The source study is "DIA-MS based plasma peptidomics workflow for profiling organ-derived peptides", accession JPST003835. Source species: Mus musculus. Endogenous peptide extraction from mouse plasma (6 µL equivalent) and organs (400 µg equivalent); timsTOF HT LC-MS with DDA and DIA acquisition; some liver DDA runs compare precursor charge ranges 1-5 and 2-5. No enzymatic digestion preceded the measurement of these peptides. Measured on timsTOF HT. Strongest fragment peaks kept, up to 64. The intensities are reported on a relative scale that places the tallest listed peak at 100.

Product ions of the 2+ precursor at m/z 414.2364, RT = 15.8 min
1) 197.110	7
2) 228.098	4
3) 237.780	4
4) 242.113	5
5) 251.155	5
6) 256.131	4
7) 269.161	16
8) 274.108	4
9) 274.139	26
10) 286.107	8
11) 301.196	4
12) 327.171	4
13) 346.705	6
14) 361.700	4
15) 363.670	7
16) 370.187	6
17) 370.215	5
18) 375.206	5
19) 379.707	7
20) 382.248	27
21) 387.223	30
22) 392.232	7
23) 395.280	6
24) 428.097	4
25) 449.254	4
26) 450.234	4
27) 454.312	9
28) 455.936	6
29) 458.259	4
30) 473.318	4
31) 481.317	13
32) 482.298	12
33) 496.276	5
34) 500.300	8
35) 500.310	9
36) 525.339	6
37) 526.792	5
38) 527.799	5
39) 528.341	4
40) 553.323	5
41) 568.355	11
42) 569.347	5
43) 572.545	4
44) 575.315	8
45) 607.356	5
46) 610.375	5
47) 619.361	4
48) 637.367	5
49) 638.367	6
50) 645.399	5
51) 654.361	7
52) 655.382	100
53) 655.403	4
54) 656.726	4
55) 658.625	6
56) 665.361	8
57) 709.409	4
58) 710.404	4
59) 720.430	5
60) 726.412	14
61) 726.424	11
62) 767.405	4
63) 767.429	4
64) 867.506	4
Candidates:
- TASSVLLH | confident, 99%
PTMs: none
Theoretical neutral mass: 826.4549 Da
Error: +4.1 ppm
Cleavages seen: 6 of 7
Matched peaks:
y2	269.161
y3	382.248
y4	481.317
y5	568.355
y6	655.382
y7	726.412
y6-H2O	637.367
b3-H2O	242.113
internal SSV-H2O	256.131
internal SSV	274.139